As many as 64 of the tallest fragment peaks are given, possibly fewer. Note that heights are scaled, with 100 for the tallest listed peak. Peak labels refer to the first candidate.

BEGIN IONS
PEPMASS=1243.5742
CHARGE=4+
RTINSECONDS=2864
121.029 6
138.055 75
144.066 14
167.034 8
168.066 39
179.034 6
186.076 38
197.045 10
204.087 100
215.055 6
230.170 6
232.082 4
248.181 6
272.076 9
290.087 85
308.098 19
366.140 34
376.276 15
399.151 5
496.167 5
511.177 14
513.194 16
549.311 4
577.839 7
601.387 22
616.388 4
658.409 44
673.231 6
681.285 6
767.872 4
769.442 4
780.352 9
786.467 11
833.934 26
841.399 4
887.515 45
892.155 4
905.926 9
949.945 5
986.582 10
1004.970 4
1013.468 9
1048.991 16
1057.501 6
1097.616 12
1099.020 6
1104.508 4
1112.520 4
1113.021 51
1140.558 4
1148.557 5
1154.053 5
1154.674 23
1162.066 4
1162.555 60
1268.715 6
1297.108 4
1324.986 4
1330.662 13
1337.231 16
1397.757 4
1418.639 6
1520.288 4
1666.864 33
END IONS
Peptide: no confident match
Neutral mass: 4970.268 Da

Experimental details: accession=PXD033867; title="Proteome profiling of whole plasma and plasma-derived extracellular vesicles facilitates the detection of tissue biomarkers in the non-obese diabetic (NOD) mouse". Organism of origin: Mus musculus. Experimental condition: strain: NOD; fraction: HiRIEF fraction 01. Peptides were generated by digestion with trypsin. The fragmentation method was HCD, and the measurements were made on Q Exactive HF.